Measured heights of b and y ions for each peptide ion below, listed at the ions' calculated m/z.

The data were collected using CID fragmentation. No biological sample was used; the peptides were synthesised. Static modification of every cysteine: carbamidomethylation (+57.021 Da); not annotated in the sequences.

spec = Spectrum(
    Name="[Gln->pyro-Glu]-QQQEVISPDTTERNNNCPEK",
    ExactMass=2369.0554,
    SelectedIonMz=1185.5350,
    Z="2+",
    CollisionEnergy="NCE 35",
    Mz=[368.16,373.21,497.20,533.24,596.27,631.28,647.28,681.81,709.35,739.32,761.32,787.85,796.38,831.36,862.40,875.37,887.90,919.42,937.44,999.43,1001.96,1008.46,1031.47,1065.99,1112.48,1130.02,1160.51,1261.56,1362.61,1477.63,1495.70,1574.69,1609.75,1661.72,1723.79,1774.80,1837.83,1873.87,1997.86],
    y=[190,160,970,130,590,20,60,160,200,30,60,260,120,380,20,100,280,10,350,40,130,10,400,30,40,40,90,160,1000,130,110,1000,110,940,130,280,190,30,350],
    assignment=["b3","y3","b4","y4","b5","y10 2+","y5","y11 2+","b6","y12 2+","y6","y13 2+","b7","y14 2+","b15 2+","y7","y15 2+","b16 2+","y16 2+","b17 2+","y17 2+","b9","y8","y18 2+","b19 2+","y19 2+","y9","y10","y11","y12","b13","y13","b14","y14","b15","y15","b16","y16","b17"]
)

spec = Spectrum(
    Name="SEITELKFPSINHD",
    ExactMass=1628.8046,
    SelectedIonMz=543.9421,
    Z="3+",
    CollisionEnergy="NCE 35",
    Mz=[217.08,330.17,341.66,385.15,401.22,415.20,431.21,474.76,479.24,498.23,535.79,560.26,585.26,600.31,623.34,650.83,673.34,682.32,707.37,748.89,801.44,829.38,948.50],
    y=[220,70,200,30,40,90,30,20,40,30,230,30,20,130,10,480,20,120,1000,10,60,20,50],
    assignment=["b2","b3","y6 2+","y3","b7 2+","y7 2+","b4","b8 2+","y8 2+","y4","y9 2+","b5","y5","y10 2+","b11 2+","y11 2+","b6","y6","y12 2+","b13 2+","b7","y7","b8"]
)

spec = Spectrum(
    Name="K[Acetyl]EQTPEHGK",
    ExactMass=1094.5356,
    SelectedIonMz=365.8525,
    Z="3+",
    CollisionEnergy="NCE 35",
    Mz=[147.11,204.13,214.61,235.62,265.13,284.15,300.16,334.67,341.19,378.18,398.70,428.21,446.71,463.22,470.24,475.22,529.26,567.29,626.31,668.34,755.36],
    y=[50,200,30,20,90,1000,360,180,400,60,160,320,120,150,160,100,290,810,20,30,40],
    assignment=["y1","y2","b3 2+","y4 2+","b4 2+","y5 2+","b2","y6 2+","y3","b6 2+","y7 2+","b3","b7 2+","y8 2+","y4","b8 2+","b4","y5","b5","y6","b6"]
)